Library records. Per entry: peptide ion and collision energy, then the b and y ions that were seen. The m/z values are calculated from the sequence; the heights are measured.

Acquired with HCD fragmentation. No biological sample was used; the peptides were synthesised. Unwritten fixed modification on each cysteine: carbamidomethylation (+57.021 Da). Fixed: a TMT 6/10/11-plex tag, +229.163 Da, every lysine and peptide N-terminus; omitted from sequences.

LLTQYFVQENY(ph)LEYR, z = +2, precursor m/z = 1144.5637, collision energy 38
343.25|100% b1;456.34|52% b2;338.18|50% y2;685.44|35% b4;175.12|33% y1;557.39|30% b3;848.51|26% b5;995.58|22% b6;1094.64|12% b7;937.38|10% y6;
467.22|8% y3;580.31|7% y4;1440.62|6% y10;1293.55|5% y9;1222.70|4% b8;1603.68|4% y11;823.34|3% y5;1832.79|3% y13;1066.42|2% y7;1351.75|1% b9;
1945.87|1% y14

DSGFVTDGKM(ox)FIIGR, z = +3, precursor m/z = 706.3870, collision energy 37
951.46|100% b7;175.12|62% y1;345.20|56% b1;636.32|56% b4;583.85|50% y8^2;683.37|38% b9^2;735.39|38% b5;232.14|24% y2;489.25|24% b3;605.38|18% y5;
756.89|15% b10^2;830.43|15% b11^2;432.23|12% b2;886.97|12% b12^2;458.31|9% y4;836.44|9% b6;972.02|6% b14^2;641.36|3% y9^2;752.41|3% y6;1008.48|3% b8

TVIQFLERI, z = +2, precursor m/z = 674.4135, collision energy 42
671.43|100% b4;430.29|70% b2;543.37|62% b3;331.22|53% b1;818.50|51% b5;288.20|37% y2;805.46|24% y6;1017.61|15% y8;918.54|13% y7;931.58|12% b6;
1060.62|12% b7;417.25|9% y3;608.87|9% b8^2;677.40|7% y5;530.33|6% y4;132.10|3% y1

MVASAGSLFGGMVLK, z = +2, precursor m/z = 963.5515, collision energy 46
361.21|100% b1;460.28|54% b2;376.28|51% y1;531.32|39% b3;618.35|29% b4;833.44|22% b7;746.41|20% b6;489.36|19% y2;689.39|12% b5;588.43|7% y3;
946.52|7% b8;1207.63|4% b11;719.47|3% y4;776.49|3% y5;980.58|3% y7;1150.61|3% b10;619.36|2% y10^2;1093.59|2% b9

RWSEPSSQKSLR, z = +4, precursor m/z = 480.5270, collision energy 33
566.34|100% y8^2;175.12|38% y1;394.72|38% b4^2;515.62|31% b9^3;544.64|31% b10^3;582.33|31% b11^3;517.81|23% y7^2;377.89|15% y8^3;474.30|15% y6^2;193.64|8% b1^2;
486.76|8% b6^2;594.30|8% b8^2

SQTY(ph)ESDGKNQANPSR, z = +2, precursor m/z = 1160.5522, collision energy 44
317.20|100% b1;359.20|97% y3;445.26|83% b2;1200.66|81% y9;175.12|68% y1;546.31|43% b3;600.84|38% y9^2;473.25|34% y4;544.28|34% y5;672.34|23% y6;
786.39|21% y7;262.15|8% y2;789.34|8% b4;701.87|7% y11^2;918.38|7% b5;1402.72|6% y11;1143.64|5% y8;824.88|3% b10^2;888.91|3% b11^2;981.45|3% b13^2;
1005.41|3% b6;1315.69|3% y10;1177.46|2% b8;766.39|1% y12^2

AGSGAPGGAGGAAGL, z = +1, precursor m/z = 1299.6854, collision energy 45
502.28|100% b4;445.26|80% b3;301.21|46% b1;358.23|39% b2;573.32|30% b5;189.12|6% y2;727.39|6% b7;784.42|4% b8;132.10|3% y1;260.16|2% y3;
670.37|2% b6;855.43|2% y12;912.47|2% b10;969.50|1% b11

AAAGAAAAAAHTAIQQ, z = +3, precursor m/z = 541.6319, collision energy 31
618.34|100% b13^2;674.88|79% b14^2;147.08|67% y1;582.82|50% b12^2;738.91|40% b15^2;571.34|37% b5;642.38|35% b6;532.30|33% b11^2;926.53|14% b10;500.30|12% b4;
713.41|12% b7;275.14|11% y2;855.49|6% b9;784.45|4% b8;910.47|4% y9;443.28|3% b3;839.44|3% y8;301.21|2% b1;372.24|2% b2;560.30|2% y5;
697.36|2% y6;388.22|1% y3

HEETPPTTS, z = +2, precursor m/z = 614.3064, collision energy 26
726.36|100% b4;502.25|79% y5;1021.52|19% b7;207.10|14% y2;625.31|12% b3;412.21|11% b5^2;561.79|11% b8^2;511.26|10% b7^2;405.20|5% y4;460.74|5% b6^2;
496.27|4% b2

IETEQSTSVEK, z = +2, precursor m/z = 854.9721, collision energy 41
376.28|100% y1;472.30|93% b2;343.25|90% b1;505.32|58% y2;702.39|53% b4;573.34|38% b3;830.45|30% b5;691.42|28% y4;604.39|21% y3;879.50|17% y6;
917.48|16% b6;792.47|15% y5;1105.56|10% b8;1007.56|7% y7;1018.53|7% b7;1136.60|3% y8;1237.65|3% y9;1204.63|2% b9;1333.67|2% b10

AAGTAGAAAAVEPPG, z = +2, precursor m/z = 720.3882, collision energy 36
270.14|100% y3;173.09|56% y2;942.52|25% b10;871.48|21% b9;729.41|19% b7;800.45|19% b8;658.37|13% b6;1041.59|12% b11;1170.63|12% b12;601.35|8% b5;
530.31|6% b4;301.21|5% b1;372.24|4% b2;429.27|3% b3